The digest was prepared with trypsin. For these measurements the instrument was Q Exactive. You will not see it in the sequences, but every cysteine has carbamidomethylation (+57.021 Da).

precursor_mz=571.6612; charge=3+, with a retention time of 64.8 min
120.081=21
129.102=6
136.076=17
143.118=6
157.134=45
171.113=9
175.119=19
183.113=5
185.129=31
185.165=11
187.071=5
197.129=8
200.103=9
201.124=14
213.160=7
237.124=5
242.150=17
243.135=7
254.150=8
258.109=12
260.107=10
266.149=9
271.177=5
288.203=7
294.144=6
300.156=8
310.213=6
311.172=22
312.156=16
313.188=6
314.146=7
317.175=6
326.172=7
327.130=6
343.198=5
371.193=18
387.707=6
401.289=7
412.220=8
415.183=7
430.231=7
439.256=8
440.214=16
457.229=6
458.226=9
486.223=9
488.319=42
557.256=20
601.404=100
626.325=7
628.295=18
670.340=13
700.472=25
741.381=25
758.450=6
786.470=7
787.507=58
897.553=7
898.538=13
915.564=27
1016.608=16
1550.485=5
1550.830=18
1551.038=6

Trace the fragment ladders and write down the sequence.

Precursor record: m/z 571.6612 | charge 3+ | neutral mass 1711.962 Da.

The y series goes from the C-terminus, and its starting value is water plus a proton (19.018):
y1 175.119: +156.101 = R
y2 288.203: +113.084 = L/I
y3 401.289: +113.086 = L/I
y4 488.319: +87.030 = S
y5 601.404: +113.085 = L/I
y6 700.472: +99.068 = V
y7 787.507: +87.035 = S
y8 915.564: +128.057 = Q
y9 1016.608: +101.044 = T
From the last y ion up to MH+: 696.36 = an open gap

b ladder, starting at 1.007 for a proton, read from the N-terminus:
b2 185.129: +184.122 = perhaps A + L/I (order unknown)
b3 313.188: +128.059 = Q
b? 626.325: +313.137 = an open gap

Joining the ladders at b 626.325 and y 1016.608: 71.04 = A

From these steps alone: [184.122]Q[313.137]ATQSVLSLLR. Leu and Ile weigh the same, so both are written L.

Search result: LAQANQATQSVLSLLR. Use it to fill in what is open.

184.122 Da is LA, whose residues add up to 184.121.
313.137 Da is ANQ, whose residues add up to 313.139.
Peptide mass: 1711.958 Da (calculated).

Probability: 0.99
Marked peaks: 601.404 (y5), 787.507 (y7), 157.134 (a2), 488.319 (y4), 185.129 (b2), 915.564 (y8), 700.472 (y6), 175.119 (y1), 1016.608 (y9), 201.124 (LS internal), 898.538 (y8-NH3), 185.165 (VL-CO internal), 200.103 (AQ internal), 314.146 (QAN internal), 897.553 (y8-H2O), 401.289 (y3), 626.325 (b6), 288.203 (y2), 213.160 (VL internal), 313.188 (b3), 183.113 (LS-H2O internal), 271.177 (y2-NH3)